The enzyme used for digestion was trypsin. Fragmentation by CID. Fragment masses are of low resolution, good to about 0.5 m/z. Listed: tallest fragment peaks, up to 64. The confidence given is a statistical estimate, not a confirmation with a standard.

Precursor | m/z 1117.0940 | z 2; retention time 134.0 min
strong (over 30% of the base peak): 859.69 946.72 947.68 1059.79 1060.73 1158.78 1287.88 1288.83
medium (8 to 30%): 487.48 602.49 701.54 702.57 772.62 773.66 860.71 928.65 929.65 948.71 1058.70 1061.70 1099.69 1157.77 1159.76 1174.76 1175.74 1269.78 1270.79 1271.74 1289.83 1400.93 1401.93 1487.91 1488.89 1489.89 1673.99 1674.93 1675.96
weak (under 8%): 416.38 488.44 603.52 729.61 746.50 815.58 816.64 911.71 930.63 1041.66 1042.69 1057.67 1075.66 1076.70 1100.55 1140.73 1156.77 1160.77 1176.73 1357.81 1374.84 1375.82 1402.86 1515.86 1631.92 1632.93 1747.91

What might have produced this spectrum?
LNGFQWSLEVISSAVDALQR 0.90

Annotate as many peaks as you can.
416.38: y3; 487.48: y4; 488.44: y4 M+1; 602.49: y5; 603.52: y5 M+1; 701.54: y6; 702.57: y6 M+1; 729.61: b6-17; 746.50: b6; 772.62: y7; 773.66: y7 M+1; 815.58: b7-18; 859.69: y8; 860.71: y8 M+1; 928.65: b8-18 or y9-18; 929.65: b8-17 or y9-17; 946.72: y9 or b8; 1041.66: y10-18; 1057.67: b9-18; 1058.70: b9-17; 1059.79: y10; 1060.73: y10 M+1; 1075.66: b9; 1076.70: b9 M+1; 1140.73: y11-18; 1156.77: b10-18; 1157.77: b10-17; 1158.78: y11; 1159.76: y11 M+1; 1174.76: b10; 1175.74: b10 M+1; 1269.78: b11-18 or y12-18; 1270.79: b11-17 or y12-17; 1287.88: y12; 1288.83: y12 M+1; 1357.81: b12-17; 1374.84: b12; 1400.93: y13; 1401.93: y13 M+1; 1487.91: y14; 1488.89: y14 M+1; 1515.86: b14-17; 1631.92: b15; 1673.99: y15; 1674.93: y15 M+1

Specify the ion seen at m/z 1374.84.
That peak, m/z 1374.84, is b12: the first 12 residues (LNGFQWSLEVIS), charge 1+.

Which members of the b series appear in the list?
b6, b9, b10, b12 and b15.

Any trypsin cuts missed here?
Zero missed sites.

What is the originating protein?
Condensin-2 complex subunit D3 (NCAPD3, P42695), residues 785 to 804.